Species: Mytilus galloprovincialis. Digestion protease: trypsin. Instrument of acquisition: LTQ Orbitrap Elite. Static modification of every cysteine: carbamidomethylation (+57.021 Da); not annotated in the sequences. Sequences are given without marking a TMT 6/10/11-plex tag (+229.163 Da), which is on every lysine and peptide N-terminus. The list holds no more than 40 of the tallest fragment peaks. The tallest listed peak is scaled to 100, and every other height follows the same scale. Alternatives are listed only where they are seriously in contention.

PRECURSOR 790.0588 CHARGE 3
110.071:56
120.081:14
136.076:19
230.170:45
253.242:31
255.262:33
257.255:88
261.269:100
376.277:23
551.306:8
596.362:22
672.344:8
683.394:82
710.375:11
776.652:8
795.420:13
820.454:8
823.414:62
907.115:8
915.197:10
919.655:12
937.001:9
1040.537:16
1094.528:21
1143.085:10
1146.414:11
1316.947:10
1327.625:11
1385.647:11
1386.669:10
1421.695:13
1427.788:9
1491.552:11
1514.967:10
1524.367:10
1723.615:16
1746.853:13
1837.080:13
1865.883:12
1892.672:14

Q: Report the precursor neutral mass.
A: 2367.155 Da; that is (m/z − 1.00728) times 3.

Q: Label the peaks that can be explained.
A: imm(H) 110.071 | imm(F) 120.081 | imm(Y) 136.076 | intact tag 230.170 | y1 376.277 | b3 551.306 | y3 596.362 | y4 683.394 | a6 795.420 | y5 820.454 | b6 823.414 | y7 1040.537 | b9 1094.528 | b12 1385.647

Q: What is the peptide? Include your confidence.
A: {"SSFTGNVGDSFGYHSGYK": "near certain, 99%"}

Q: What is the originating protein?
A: Fibrinogen-related protein 2 (FREP2, E6ZCD4), residues 152 to 169.

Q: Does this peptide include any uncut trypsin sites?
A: None present.

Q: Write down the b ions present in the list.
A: b3, b6, b9 and b12.